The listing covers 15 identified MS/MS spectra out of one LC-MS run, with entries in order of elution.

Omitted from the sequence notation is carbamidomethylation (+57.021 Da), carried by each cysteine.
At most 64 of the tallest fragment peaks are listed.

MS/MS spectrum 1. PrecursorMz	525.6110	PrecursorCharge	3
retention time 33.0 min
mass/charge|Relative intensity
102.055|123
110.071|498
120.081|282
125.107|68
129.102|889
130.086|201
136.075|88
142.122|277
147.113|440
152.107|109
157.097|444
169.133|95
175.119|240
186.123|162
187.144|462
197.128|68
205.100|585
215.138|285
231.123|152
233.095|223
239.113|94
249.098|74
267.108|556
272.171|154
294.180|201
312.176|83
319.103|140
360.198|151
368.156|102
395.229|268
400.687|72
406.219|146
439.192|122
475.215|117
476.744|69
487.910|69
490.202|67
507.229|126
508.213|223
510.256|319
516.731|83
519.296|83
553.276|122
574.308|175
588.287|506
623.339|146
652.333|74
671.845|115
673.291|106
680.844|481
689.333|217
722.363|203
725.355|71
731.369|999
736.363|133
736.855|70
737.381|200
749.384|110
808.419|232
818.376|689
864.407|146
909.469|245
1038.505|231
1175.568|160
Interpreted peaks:
m/z 102.055: Imm-E
m/z 110.071: Imm-H
m/z 120.081: Imm-F
m/z 129.102: y1-H2O
m/z 130.086: y1-NH3
m/z 147.113: y1
m/z 186.123: GK internal
m/z 187.144: a2
m/z 197.128: b2-H2O
m/z 215.138: b2
m/z 239.113: HE-CO internal
m/z 249.098: HE-H2O internal
m/z 267.108: HE internal
m/z 294.180: y2
m/z 312.176: y5++
m/z 368.156: HET internal
m/z 395.229: y3
m/z 439.192: HETA internal
m/z 476.744: b9++
m/z 510.256: y4
m/z 588.287: y10++
m/z 623.339: y5
m/z 652.333: y11++
m/z 671.845: y12-H2O++
m/z 680.844: y12++
m/z 722.363: y13-H2O++
m/z 731.369: y13++
m/z 737.381: y6
m/z 808.419: y7
m/z 909.469: y8
m/z 1038.505: y9
m/z 1175.568: y10
Candidate peptides:
1) LTGKHETANIDTFK, 99%
Mods: none; Monoisotopic mass: 1573.8100 Da; Share of listed intensity explained: 62%; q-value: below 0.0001; Neutral mass: 1573.811 Da; Stretches of unproven order: none

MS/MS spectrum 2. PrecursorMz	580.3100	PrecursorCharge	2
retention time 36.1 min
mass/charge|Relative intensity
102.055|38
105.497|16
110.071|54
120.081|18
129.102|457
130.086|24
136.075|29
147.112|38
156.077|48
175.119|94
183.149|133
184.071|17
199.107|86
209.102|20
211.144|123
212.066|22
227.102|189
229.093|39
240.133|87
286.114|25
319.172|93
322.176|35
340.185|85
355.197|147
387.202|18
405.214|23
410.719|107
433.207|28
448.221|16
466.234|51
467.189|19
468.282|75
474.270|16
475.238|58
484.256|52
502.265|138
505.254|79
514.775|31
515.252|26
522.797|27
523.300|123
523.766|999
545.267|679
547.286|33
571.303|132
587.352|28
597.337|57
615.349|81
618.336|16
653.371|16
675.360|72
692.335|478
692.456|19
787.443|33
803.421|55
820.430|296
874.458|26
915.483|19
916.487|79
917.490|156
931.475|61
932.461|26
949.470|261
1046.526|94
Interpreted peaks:
m/z 102.055: Imm-E
m/z 120.081: Imm-F
m/z 175.119: y1
m/z 183.149: a2
m/z 199.107: PE-CO internal
m/z 211.144: b2
m/z 227.102: PE internal
m/z 319.172: y3
m/z 322.176: b3-H2O
m/z 340.185: b3
m/z 355.197: PEK internal
m/z 387.202: EKF-H2O internal
m/z 405.214: EKF internal
m/z 410.719: y7++
m/z 466.234: y8-H2O++
m/z 468.282: b4
m/z 475.238: y8++
m/z 502.265: PEKF internal
m/z 515.252: y9-NH3++
m/z 523.766: y9++
m/z 545.267: y5
m/z 571.303: prec-H2O++
m/z 587.352: a5
m/z 597.337: b5-H2O
m/z 615.349: b5
m/z 692.335: y6
m/z 820.430: y7
m/z 949.470: y8
m/z 1046.526: y9
Candidate peptides:
1) LPEKFPEGSR, 99%
Mods: none; Monoisotopic mass: 1158.6033 Da; Share of listed intensity explained: 71%; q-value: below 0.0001; Neutral mass: 1158.605 Da; Stretches of unproven order: P6-E7, G8-S9

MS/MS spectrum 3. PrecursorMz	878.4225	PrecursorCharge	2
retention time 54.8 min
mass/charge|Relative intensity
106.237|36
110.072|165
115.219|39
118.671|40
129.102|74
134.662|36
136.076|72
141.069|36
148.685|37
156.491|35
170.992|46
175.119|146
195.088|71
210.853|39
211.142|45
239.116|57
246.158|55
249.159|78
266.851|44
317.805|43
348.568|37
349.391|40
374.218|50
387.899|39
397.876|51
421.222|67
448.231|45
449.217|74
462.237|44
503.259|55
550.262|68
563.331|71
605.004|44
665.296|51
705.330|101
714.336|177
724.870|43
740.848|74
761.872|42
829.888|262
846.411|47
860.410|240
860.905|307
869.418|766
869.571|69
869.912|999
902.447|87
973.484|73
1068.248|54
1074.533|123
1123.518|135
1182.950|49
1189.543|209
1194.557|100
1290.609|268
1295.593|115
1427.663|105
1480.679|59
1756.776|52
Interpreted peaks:
m/z 110.072: Imm-H
m/z 175.119: y1
m/z 239.116: HT internal
m/z 246.158: y2
m/z 374.218: y3
m/z 448.231: b4-H2O
m/z 449.217: b4-NH3
m/z 503.259: y4
m/z 550.262: b5-NH3
m/z 665.296: b6-NH3
m/z 705.330: y12-H2O++
m/z 714.336: y12++
m/z 761.872: y13-H2O++
m/z 869.418: prec-H2O++
m/z 869.912: prec-NH3++
m/z 902.447: y7
m/z 973.484: y8
m/z 1074.533: y9
m/z 1189.543: y10
m/z 1290.609: y11
m/z 1427.663: y12
Candidate peptides:
1) QSLHTDTANWVEQAR, 99%
Mods: none; Monoisotopic mass: 1754.8336 Da; Share of listed intensity explained: 57%; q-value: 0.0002; Neutral mass: 1754.830 Da; Stretches of unproven order: Q1-L3, N9-V11

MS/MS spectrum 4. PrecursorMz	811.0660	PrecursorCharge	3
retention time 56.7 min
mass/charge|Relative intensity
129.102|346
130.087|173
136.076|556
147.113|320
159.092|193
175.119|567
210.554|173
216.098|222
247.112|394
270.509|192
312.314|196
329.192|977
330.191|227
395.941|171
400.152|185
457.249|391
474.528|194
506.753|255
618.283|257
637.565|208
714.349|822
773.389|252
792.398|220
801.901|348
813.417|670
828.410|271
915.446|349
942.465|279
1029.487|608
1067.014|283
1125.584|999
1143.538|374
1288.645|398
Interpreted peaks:
m/z 136.076: Imm-Y
m/z 175.119: y1
m/z 329.192: y3
m/z 457.249: y4
m/z 506.753: b10++
m/z 618.283: b6
m/z 714.349: y6
m/z 813.417: y7
m/z 828.410: b8
m/z 915.446: b9
m/z 942.465: y8
m/z 1029.487: y9
m/z 1125.584: b11
m/z 1143.538: y10
m/z 1288.645: b12
Candidate peptides:
1) SSSEARPISPIYNSEVEQQPGR, 99%
Mods: none; Monoisotopic mass: 2430.1775 Da; Share of listed intensity explained: 64%; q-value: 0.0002; Neutral mass: 2430.176 Da; Stretches of unproven order: S1-R6, P7-I8, E17-Q18, P20-G21

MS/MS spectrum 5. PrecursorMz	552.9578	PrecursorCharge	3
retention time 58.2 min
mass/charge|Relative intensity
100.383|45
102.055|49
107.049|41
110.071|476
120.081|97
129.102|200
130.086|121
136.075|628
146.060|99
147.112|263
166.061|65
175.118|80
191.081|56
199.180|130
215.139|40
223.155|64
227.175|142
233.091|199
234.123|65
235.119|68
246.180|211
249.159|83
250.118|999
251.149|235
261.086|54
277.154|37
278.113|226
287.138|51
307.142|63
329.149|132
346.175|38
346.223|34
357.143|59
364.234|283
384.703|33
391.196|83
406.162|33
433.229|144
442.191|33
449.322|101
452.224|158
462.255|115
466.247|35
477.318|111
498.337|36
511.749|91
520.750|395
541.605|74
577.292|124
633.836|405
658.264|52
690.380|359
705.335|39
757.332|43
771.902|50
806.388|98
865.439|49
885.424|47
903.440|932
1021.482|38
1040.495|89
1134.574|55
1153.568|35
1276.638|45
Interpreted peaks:
m/z 102.055: Imm-E
m/z 110.071: Imm-H
m/z 129.102: y1-H2O
m/z 130.086: y1-NH3
m/z 136.075: Imm-Y
m/z 147.112: y1
m/z 199.180: IL-CO internal
m/z 223.155: LH-CO internal
m/z 227.175: IL internal
m/z 235.119: HP internal
m/z 246.180: y2
m/z 249.159: YI-CO internal
m/z 250.118: a2
m/z 251.149: LH internal
m/z 261.086: b2-NH3
m/z 277.154: YI internal
m/z 278.113: b2
m/z 364.234: LLH internal
m/z 391.196: b3
m/z 442.191: PTQD internal
m/z 452.224: y8++
m/z 462.255: y4
m/z 477.318: ILLH internal
m/z 511.749: y9-H2O++
m/z 520.750: y9++
m/z 633.836: y11++
m/z 658.264: PTQDSE internal
m/z 690.380: y12++
m/z 705.335: y6
m/z 771.902: y13++
m/z 806.388: y7
m/z 885.424: y8-H2O
m/z 903.440: y8
m/z 1040.495: y9
m/z 1153.568: y10
Candidate peptides:
1) NYILLHPTQDSEVK, 99%
Mods: none; Monoisotopic mass: 1655.8519 Da; Share of listed intensity explained: 79%; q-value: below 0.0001; Neutral mass: 1655.852 Da; Stretches of unproven order: Q9-D10, S11-E12

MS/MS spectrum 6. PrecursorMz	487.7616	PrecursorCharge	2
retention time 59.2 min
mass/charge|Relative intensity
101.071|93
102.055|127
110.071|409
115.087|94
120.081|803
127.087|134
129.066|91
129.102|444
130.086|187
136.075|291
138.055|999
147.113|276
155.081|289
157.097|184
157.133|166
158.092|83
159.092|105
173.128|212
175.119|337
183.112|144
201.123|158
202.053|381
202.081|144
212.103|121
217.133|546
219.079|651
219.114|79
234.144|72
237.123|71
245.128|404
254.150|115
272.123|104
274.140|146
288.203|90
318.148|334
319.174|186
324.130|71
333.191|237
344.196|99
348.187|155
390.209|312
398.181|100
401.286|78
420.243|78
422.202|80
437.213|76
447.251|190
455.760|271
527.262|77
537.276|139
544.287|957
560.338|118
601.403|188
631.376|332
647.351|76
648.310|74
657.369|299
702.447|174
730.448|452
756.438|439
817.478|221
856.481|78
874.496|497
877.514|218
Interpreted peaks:
m/z 129.102: y1-H2O
m/z 130.086: y1-NH3
m/z 147.113: y1
m/z 155.081: b2-CH4SO
m/z 159.092: Imm-W
m/z 219.079: b2
m/z 254.150: b3-CH4SO
m/z 318.148: b3
m/z 333.191: y2
m/z 398.181: PNW internal
m/z 455.760: prec-CH4SO++
m/z 527.262: y4-NH3
m/z 544.287: y4
m/z 657.369: y5
m/z 756.438: y6
Candidate peptides:
1) AM(+15.99)VLPNWK, 99%
Mods: oxidation on M2; Monoisotopic mass: 973.5055 Da; Share of listed intensity explained: 32%; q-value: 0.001; Neutral mass: 973.509 Da; Stretches of unproven order: A1-M2, P5-N6

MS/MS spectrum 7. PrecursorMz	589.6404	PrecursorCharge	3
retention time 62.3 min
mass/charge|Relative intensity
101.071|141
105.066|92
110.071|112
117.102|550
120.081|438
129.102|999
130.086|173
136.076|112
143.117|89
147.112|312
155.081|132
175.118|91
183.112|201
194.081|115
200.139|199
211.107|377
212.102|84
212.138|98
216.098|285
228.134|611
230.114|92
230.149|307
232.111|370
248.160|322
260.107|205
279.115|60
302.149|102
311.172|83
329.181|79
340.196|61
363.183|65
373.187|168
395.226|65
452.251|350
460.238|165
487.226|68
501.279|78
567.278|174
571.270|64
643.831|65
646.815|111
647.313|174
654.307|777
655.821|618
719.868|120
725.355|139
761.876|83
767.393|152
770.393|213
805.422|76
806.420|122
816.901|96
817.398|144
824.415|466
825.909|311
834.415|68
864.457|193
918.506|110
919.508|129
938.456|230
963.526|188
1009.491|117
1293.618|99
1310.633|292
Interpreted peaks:
m/z 101.071: Imm-Q
m/z 120.081: Imm-F
m/z 129.102: y1-H2O
m/z 130.086: y1-NH3
m/z 147.112: y1
m/z 155.081: PG internal
m/z 200.139: a2
m/z 211.107: b2-NH3
m/z 212.102: QT-H2O internal
m/z 228.134: b2
m/z 230.114: QT internal
m/z 230.149: y2-H2O
m/z 248.160: y2
m/z 302.149: PGF internal
m/z 311.172: b3-H2O
m/z 329.181: b3
m/z 373.187: PGFA internal
m/z 395.226: y3
m/z 452.251: y4
m/z 487.226: PGFAN internal
m/z 567.278: y5
m/z 646.815: y13-H2O++
m/z 647.313: y13-NH3++
m/z 654.307: y6
m/z 655.821: y13++
m/z 719.868: y14++
m/z 761.876: y15-NH3++
m/z 767.393: y7
m/z 770.393: y15++
m/z 824.415: y8
m/z 825.909: y16-NH3++
m/z 834.415: y16++
m/z 938.456: y9
m/z 1009.491: y10
m/z 1293.618: y13-NH3
m/z 1310.633: y13
Candidate peptides:
1) VQTKPGFANGLSDGFTK, 99%
Mods: none; Monoisotopic mass: 1765.8999 Da; Share of listed intensity explained: 69%; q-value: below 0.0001; Neutral mass: 1765.899 Da; Stretches of unproven order: P5-F7

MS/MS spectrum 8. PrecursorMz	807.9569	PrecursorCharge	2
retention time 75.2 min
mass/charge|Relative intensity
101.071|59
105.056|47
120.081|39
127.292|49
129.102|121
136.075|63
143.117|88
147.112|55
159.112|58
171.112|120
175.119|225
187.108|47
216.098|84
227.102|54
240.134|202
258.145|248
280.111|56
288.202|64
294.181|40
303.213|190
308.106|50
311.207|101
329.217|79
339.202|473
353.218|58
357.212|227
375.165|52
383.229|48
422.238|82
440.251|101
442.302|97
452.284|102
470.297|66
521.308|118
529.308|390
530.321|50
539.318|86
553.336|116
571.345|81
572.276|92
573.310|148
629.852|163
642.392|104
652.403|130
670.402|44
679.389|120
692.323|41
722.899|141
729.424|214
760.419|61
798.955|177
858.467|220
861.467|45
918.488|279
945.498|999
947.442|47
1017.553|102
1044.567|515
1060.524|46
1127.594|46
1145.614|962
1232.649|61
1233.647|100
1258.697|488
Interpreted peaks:
m/z 143.117: a2
m/z 159.112: SV-CO internal
m/z 171.112: b2
m/z 175.119: y1
m/z 187.108: SV internal
m/z 227.102: PE internal
m/z 240.134: b3-H2O
m/z 258.145: b3
m/z 303.213: y2
m/z 329.217: a4
m/z 339.202: b4-H2O
m/z 357.212: b4
m/z 442.302: a5
m/z 452.284: b5-H2O
m/z 470.297: b5
m/z 529.308: y4
m/z 553.336: b6-H2O
m/z 571.345: b6
m/z 573.310: y10++
m/z 629.852: y11++
m/z 642.392: y5
m/z 652.403: b7-H2O
m/z 679.389: y12++
m/z 722.899: y13++
m/z 729.424: y6
m/z 798.955: prec-H2O++
m/z 858.467: y7
m/z 945.498: y8
m/z 1044.567: y9
m/z 1127.594: y10-H2O
m/z 1145.614: y10
m/z 1258.697: y11
Candidate peptides:
1) GLSVLTVSESLPEKR, 99%
Mods: none; Monoisotopic mass: 1613.8988 Da; Share of listed intensity explained: 76%; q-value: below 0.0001; Neutral mass: 1613.899 Da; Stretches of unproven order: G1-L2, P12-E13

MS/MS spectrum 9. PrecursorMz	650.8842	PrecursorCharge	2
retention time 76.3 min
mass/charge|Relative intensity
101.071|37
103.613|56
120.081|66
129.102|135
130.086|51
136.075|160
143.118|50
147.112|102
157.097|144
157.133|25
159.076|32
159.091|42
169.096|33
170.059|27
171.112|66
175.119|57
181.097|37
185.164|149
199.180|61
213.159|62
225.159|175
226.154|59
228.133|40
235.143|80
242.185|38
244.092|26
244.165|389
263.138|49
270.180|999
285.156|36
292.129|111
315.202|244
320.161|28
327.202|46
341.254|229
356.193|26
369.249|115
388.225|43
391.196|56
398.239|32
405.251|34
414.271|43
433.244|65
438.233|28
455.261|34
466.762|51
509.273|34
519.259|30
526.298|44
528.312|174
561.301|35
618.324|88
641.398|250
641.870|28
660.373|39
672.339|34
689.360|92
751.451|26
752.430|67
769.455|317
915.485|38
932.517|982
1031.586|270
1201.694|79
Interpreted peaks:
m/z 101.071: Imm-Q
m/z 129.102: a2
m/z 130.086: y1-NH3
m/z 136.075: Imm-Y
m/z 143.118: GL-CO internal
m/z 147.112: y1
m/z 157.097: b2
m/z 169.096: AP internal
m/z 171.112: GL internal
m/z 185.164: LV-CO internal
m/z 213.159: LV internal
m/z 226.154: y2-H2O
m/z 228.133: IN internal
m/z 235.143: VY-CO internal
m/z 242.185: a3
m/z 244.165: y2
m/z 263.138: VY internal
m/z 270.180: b3
m/z 285.156: NVA internal
m/z 292.129: YQ internal
m/z 315.202: y3
m/z 327.202: INV internal
m/z 341.254: a4
m/z 356.193: QIN internal
m/z 369.249: b4
m/z 391.196: VYQ internal
m/z 398.239: INVA internal
m/z 414.271: y4
m/z 433.244: GLVY internal
m/z 455.261: QINV internal
m/z 466.762: y8++
m/z 519.259: YQIN internal
m/z 528.312: y5
m/z 641.398: y6
m/z 660.373: b6
m/z 752.430: y7-NH3
m/z 769.455: y7
m/z 915.485: y8-NH3
m/z 932.517: y8
m/z 1031.586: y9
m/z 1201.694: y11
Candidate peptides:
1) VGLVYQINVAPK, 99%
Mods: none; Monoisotopic mass: 1299.7551 Da; Share of listed intensity explained: 84%; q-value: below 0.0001; Neutral mass: 1299.754 Da; Stretches of unproven order: none

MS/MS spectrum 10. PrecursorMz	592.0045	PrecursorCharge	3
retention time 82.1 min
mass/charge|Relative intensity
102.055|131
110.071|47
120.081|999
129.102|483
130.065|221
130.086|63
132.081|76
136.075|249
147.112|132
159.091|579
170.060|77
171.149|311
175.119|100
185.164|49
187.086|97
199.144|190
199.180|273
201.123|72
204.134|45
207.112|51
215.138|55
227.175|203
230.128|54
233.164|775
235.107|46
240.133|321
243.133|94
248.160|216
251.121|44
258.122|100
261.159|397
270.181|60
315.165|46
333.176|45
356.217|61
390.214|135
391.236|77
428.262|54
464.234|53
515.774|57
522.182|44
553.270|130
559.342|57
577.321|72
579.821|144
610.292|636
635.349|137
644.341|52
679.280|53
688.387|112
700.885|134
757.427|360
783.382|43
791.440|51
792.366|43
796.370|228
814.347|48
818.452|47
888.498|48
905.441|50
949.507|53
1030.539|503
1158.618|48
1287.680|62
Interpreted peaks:
m/z 102.055: Imm-E
m/z 120.081: Imm-F
m/z 129.102: y1-H2O
m/z 130.086: y1-NH3
m/z 147.112: y1
m/z 199.180: LL-CO internal
m/z 215.138: LT internal
m/z 227.175: LL internal
m/z 233.164: a2
m/z 243.133: IE internal
m/z 248.160: y2
m/z 261.159: b2
m/z 356.217: LIE internal
m/z 464.234: y4
m/z 515.774: y9++
m/z 577.321: y5
m/z 579.821: y10++
m/z 644.341: y11++
m/z 700.885: y12++
m/z 757.427: y13++
m/z 818.452: y7
m/z 1030.539: y9
m/z 1287.680: y11
Candidate peptides:
1) FLLIEKPDLQLTDTK, 99%
Mods: none; Monoisotopic mass: 1772.9924 Da; Share of listed intensity explained: 52%; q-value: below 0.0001; Neutral mass: 1772.992 Da; Stretches of unproven order: F1-L2, P7-D8, L9-Q10, T12-D13

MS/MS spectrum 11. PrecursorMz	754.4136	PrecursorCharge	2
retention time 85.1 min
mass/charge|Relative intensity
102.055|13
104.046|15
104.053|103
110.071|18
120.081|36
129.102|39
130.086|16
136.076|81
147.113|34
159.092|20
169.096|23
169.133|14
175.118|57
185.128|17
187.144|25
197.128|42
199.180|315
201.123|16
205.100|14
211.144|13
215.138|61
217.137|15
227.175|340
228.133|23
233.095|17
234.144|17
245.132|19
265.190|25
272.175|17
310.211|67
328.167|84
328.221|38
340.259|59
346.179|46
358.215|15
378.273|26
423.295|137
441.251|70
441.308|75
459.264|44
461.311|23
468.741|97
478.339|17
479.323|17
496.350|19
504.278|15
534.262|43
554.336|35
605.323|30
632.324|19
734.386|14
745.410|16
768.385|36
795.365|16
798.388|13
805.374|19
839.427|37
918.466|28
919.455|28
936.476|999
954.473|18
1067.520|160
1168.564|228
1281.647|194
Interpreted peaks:
m/z 102.055: Imm-E
m/z 104.053: Imm-M
m/z 136.076: Imm-Y
m/z 169.096: PA internal
m/z 175.118: y1
m/z 187.144: LT-CO internal
m/z 197.128: LT-H2O internal
m/z 199.180: a2
m/z 201.123: SL internal
m/z 205.100: TM-CO internal
m/z 215.138: LT internal
m/z 227.175: b2
m/z 233.095: TM internal
m/z 310.211: ILT-H2O internal
m/z 328.167: LTM-H2O internal
m/z 328.221: ILT internal
m/z 340.259: b3
m/z 346.179: LTM internal
m/z 423.295: b4-H2O
m/z 441.308: b4
m/z 459.264: ILTM internal
m/z 468.741: y8++
m/z 504.278: y4
m/z 534.262: y9++
m/z 554.336: b5-H2O
m/z 605.323: y5
m/z 632.324: y11-H2O++
m/z 745.410: prec-H2O++
m/z 768.385: y6
m/z 839.427: y7
m/z 918.466: y8-H2O
m/z 919.455: y8-NH3
m/z 936.476: y8
m/z 1067.520: y9
m/z 1168.564: y10
m/z 1281.647: y11
Candidate peptides:
1) LILTMPAYTSLER, 99%
Mods: none; Monoisotopic mass: 1506.8116 Da; Share of listed intensity explained: 86%; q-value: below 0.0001; Neutral mass: 1506.813 Da; Stretches of unproven order: S10-E12

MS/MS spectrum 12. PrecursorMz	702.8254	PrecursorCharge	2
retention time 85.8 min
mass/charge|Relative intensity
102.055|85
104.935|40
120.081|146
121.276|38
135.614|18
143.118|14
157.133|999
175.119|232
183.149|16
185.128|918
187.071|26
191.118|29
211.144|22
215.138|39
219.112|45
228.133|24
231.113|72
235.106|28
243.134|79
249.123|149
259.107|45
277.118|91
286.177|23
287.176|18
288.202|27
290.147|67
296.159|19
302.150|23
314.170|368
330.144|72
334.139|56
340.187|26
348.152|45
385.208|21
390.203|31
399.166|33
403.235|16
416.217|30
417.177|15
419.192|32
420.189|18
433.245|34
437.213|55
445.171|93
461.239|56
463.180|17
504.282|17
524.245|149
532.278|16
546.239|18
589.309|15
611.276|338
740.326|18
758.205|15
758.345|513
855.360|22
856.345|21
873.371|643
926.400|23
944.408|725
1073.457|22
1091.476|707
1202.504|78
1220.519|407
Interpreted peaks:
m/z 102.055: Imm-E
m/z 120.081: Imm-F
m/z 157.133: a2
m/z 175.119: y1
m/z 185.128: b2
m/z 187.071: AD internal
m/z 191.118: FA-CO internal
m/z 215.138: LE-CO internal
m/z 219.112: FA internal
m/z 235.106: FS internal
m/z 243.134: LE internal
m/z 249.123: EF-CO internal
m/z 259.107: EF-H2O internal
m/z 277.118: EF internal
m/z 286.177: a3
m/z 290.147: y2
m/z 296.159: b3-H2O
m/z 314.170: b3
m/z 330.144: EFA-H2O internal
m/z 334.139: FAD internal
m/z 348.152: EFA internal
m/z 390.203: LEF internal
m/z 420.189: y3-NH3
m/z 433.245: a4
m/z 437.213: y3
m/z 461.239: b4
m/z 463.180: EFAD internal
m/z 504.282: a5
m/z 524.245: y4
m/z 532.278: b5
m/z 546.239: y9++
m/z 611.276: y5
m/z 758.345: y6
m/z 855.360: y7-H2O
m/z 856.345: y7-NH3
m/z 873.371: y7
m/z 926.400: y8-H2O
m/z 944.408: y8
m/z 1073.457: y9-H2O
m/z 1091.476: y9
m/z 1202.504: y10-H2O
m/z 1220.519: y10
Candidate peptides:
1) ALEFADFSSFDR, 99%
Mods: none; Monoisotopic mass: 1403.6357 Da; Share of listed intensity explained: 92%; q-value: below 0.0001; Neutral mass: 1403.636 Da; Stretches of unproven order: A1-L2

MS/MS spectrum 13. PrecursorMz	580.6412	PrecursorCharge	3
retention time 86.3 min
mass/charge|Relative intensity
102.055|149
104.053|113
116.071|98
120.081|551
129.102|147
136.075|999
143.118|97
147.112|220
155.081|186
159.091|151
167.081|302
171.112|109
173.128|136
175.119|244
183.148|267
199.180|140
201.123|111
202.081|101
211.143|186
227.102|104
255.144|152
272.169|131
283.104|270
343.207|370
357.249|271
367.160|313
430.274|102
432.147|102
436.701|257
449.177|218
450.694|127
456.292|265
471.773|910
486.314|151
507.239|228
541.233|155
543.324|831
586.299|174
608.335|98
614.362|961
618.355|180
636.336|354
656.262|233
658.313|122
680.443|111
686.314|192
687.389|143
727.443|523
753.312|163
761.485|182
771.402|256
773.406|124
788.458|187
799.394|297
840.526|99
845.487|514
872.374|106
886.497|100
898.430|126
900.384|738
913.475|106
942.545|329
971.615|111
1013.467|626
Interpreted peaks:
m/z 120.081: Imm-F
m/z 175.119: y1
m/z 255.144: y2-NH3
m/z 272.169: y2
m/z 343.207: y3
m/z 450.694: b8++
m/z 456.292: y4
m/z 507.239: b9++
m/z 541.233: b5
m/z 543.324: y5
m/z 614.362: y6
m/z 656.262: b6
m/z 727.443: y7
m/z 753.312: b7
m/z 840.526: y8
m/z 900.384: b8
m/z 1013.467: b9
Candidate peptides:
1) DGPRDDPFLLASLAPR, 99%
Mods: none; Monoisotopic mass: 1738.9002 Da; Share of listed intensity explained: 39%; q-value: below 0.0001; Neutral mass: 1738.902 Da; Stretches of unproven order: D1-D5
Likely also present: LPPGDVGYPGGIFNPLK (3+), giving y1 147.112, b2 211.143, y3 357.249, y5 618.355, b7 636.336, b8 799.394, y8 845.487, y9 942.545

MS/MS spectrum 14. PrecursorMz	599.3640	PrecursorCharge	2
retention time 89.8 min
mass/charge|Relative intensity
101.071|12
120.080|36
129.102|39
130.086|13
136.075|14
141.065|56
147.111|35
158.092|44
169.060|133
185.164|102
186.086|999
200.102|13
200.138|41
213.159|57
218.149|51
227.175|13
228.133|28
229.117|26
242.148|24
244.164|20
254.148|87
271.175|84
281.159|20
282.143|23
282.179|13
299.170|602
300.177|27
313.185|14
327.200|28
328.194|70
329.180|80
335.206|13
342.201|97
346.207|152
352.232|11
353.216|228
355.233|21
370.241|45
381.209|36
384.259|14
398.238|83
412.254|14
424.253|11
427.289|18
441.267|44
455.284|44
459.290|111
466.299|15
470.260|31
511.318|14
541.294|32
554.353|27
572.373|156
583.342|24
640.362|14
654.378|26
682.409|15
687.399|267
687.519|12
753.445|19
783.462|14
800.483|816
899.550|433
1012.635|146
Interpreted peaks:
m/z 101.071: Imm-Q
m/z 129.102: y1-H2O
m/z 130.086: y1-NH3
m/z 147.111: y1
m/z 158.092: a2
m/z 169.060: b2-NH3
m/z 185.164: LV-CO internal
m/z 186.086: b2
m/z 200.102: QA internal
m/z 200.138: y2-H2O
m/z 213.159: LV internal
m/z 218.149: y2
m/z 227.175: LL internal
m/z 228.133: NL internal
m/z 229.117: LD internal
m/z 242.148: LQ internal
m/z 271.175: a3
m/z 281.159: b3-H2O
m/z 282.143: b3-NH3
m/z 299.170: b3
m/z 313.185: LQA internal
m/z 327.200: NLV internal
m/z 328.194: y3-H2O
m/z 329.180: y3-NH3
m/z 342.201: LDL internal
m/z 346.207: y3
m/z 355.233: LLQ internal
m/z 370.241: a4
m/z 381.209: b4-NH3
m/z 398.238: b4
m/z 441.267: LVLD internal
m/z 455.284: LDLL internal
m/z 459.290: y4
m/z 470.260: DLLQ internal
m/z 511.318: b5
m/z 572.373: y5
m/z 687.399: y6
m/z 783.462: y7-NH3
m/z 800.483: y7
m/z 899.550: y8
m/z 1012.635: y9
Candidate peptides:
1) ANLVLDLLQAK, 99%
Mods: none; Monoisotopic mass: 1196.7129 Da; Share of listed intensity explained: 87%; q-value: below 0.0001; Neutral mass: 1196.713 Da; Stretches of unproven order: A1-N2

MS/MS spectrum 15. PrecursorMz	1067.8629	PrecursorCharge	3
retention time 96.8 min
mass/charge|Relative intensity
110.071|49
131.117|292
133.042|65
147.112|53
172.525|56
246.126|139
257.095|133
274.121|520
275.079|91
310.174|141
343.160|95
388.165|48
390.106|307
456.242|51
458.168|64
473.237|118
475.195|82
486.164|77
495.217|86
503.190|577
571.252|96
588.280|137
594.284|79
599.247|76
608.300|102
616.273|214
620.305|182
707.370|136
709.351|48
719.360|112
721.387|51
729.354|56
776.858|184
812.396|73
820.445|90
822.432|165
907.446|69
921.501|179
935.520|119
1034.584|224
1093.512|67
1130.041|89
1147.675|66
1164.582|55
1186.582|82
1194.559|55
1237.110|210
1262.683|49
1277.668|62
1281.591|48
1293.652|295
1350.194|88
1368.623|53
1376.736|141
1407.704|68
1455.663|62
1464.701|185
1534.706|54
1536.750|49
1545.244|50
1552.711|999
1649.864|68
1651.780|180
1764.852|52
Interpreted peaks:
m/z 110.071: Imm-H
m/z 133.042: Imm-C(cam)
m/z 147.112: y1
m/z 246.126: a2
m/z 274.121: b2
m/z 275.079: CN internal
m/z 310.174: y2
m/z 343.160: NDI internal
m/z 388.165: b3
m/z 390.106: CND internal
m/z 456.242: NDIL internal
m/z 473.237: y3
m/z 475.195: a4
m/z 486.164: b4-NH3
m/z 495.217: IDEH internal
m/z 503.190: b4
m/z 588.280: a5
m/z 599.247: b5-NH3
m/z 616.273: b5
m/z 620.305: y4
m/z 719.360: b12++
m/z 729.354: b6
m/z 776.858: y14++
m/z 812.396: b7-H2O
m/z 907.446: y7
m/z 1093.512: y9
m/z 1130.041: y20++
m/z 1186.582: y21++
m/z 1194.559: y10
m/z 1237.110: y22++
m/z 1281.591: y11
m/z 1293.652: y23++
m/z 1350.194: y24++
m/z 1368.623: y12
m/z 1407.704: y25++
m/z 1455.663: y13
m/z 1464.701: y26++
m/z 1534.706: y14-H2O
m/z 1552.711: y14
m/z 1649.864: b14
m/z 1651.780: y15
m/z 1764.852: y16
Candidate peptides:
1) ICNDILTIIDEHLVPSSSTGESTVFYYK, 99%
Mods: only the fixed ones; Monoisotopic mass: 3200.5587 Da; Share of listed intensity explained: 73%; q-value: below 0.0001; Neutral mass: 3200.567 Da; Stretches of unproven order: I1-C2, I9-H12, G20-E21, S22-V24

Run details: The sample was obtained from Marchantia polymorpha. Sample conditions: run type: fraction series; material: thallus with rhizoids; pooled conditions: Tak-1, Tak-2, Mpfer-1, Mpmri-1; extract: strong cation exchange fractionation; fraction: SCX fraction 8. For digestion, trypsin was used. Spectra were recorded on Q Exactive Plus using HCD fragmentation.